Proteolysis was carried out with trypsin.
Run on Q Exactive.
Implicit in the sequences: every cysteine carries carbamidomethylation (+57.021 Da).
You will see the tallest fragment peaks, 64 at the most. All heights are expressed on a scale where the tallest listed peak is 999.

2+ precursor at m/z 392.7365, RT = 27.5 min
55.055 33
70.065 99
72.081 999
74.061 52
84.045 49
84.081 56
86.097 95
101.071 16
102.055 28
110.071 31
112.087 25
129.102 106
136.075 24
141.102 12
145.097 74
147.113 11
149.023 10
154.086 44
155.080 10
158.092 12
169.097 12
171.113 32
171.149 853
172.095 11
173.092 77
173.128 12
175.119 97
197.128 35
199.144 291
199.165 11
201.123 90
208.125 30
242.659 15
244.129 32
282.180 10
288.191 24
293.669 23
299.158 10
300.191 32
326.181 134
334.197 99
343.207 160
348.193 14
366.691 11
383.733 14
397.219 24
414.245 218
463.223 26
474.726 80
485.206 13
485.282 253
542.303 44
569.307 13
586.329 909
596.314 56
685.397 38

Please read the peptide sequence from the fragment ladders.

Precursor m/z = 392.7365, charge = 2+, neutral mass = 783.458 Da.

From a start of water plus a proton (19.018), the y ions read from the C-terminal end:
y1 175.119: +156.101 = R
y3 343.207: +168.088 = a gap, perhaps A + P
y4 414.245: +71.038 = A
y5 485.282: +71.037 = A
y6 586.329: +101.047 = T
y7 685.397: +99.068 = V
From: last y ion; to: whole peptide (MH+); difference: 99.07 = V

Beginning at a proton (1.007), read the b ions from the N-terminus:
b2 199.144: +198.137 = tentatively V + V
b3 300.191: +101.047 = T

That gives VVTAA<168.088>R; these steps do not settle the rest.

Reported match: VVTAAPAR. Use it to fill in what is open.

168.088 = PA (calculated 168.090)
Peptide mass: 783.460 Da (calculated).

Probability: 0.99
Peak assignments:
imm. P	70.065
imm. V	72.081
imm. T	74.061
imm. R-NH3	112.087
int. AP-CO	141.102
int. TA-CO	145.097
int. TA-H2O	155.080
y1-NH3	158.092
int. AP	169.097
a2	171.149
int. TA	173.092
int. VT-CO	173.128
y1	175.119
b2	199.144
int. VT	201.123
int. TAA	244.129
b3-H2O	282.180
y6++	293.669
b3	300.191
y3-NH3	326.181
y7-H2O++	334.197
y3	343.207
precursor-H2O++	383.733
y4-NH3	397.219
y4	414.245
y5	485.282
y6-NH3	569.307
y6	586.329
y7	685.397